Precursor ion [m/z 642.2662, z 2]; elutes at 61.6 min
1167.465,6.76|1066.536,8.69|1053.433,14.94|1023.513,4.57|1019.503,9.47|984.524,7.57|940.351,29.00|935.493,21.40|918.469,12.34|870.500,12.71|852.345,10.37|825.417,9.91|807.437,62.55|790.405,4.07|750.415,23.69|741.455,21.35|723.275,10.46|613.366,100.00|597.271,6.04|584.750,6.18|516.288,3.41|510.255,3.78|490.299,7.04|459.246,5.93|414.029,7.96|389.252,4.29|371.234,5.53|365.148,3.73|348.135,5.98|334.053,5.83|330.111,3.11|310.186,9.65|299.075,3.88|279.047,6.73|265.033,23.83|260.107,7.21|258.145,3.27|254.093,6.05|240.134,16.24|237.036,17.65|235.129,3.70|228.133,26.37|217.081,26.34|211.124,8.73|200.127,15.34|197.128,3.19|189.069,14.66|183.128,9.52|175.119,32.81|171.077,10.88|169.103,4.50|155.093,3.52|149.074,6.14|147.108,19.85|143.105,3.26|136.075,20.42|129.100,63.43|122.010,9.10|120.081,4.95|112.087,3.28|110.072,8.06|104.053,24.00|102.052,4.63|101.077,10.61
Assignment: DC[+45.9877]C[+45.9877]EKPIVER
Certainty: 0.99
Chemical formula: C50H86N14O17S4
Theoretical neutral mass: 1282.5178 Da
Precursor error: +0.0 ppm
Intensity explained: 28%
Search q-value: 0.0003
Organism: Gallus gallus
Neutral mass: 1282.518 Da
Stretches of unproven order: P6-E9
Matched peaks: 112.087 -> imm(R-NH3), 175.119 -> y1, 237.036 -> a2, 265.033 -> b2, 371.234 -> y6++, 414.029 -> b3, 510.255 -> y8++, 584.750 -> y9++, 613.366 -> y5, 741.455 -> y6, 870.500 -> y7, 1019.503 -> y8
Looks chimeric with: TDMQGPYTTLR (2+, m/z 641.81): 217.081 -> b2, 389.252 -> y3, 490.299 -> y4, 750.415 -> y6, 807.437 -> y7, 935.493 -> y8, 1066.536 -> y9

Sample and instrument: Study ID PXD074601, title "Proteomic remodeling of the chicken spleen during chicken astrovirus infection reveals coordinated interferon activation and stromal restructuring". Taxon: Gallus gallus. The sample: strain: specific-pathogen-free White Leghorn; material: spleen; time: 4 days post-infection. Proteins were cut into peptides with trypsin. Which instrument? Q Exactive.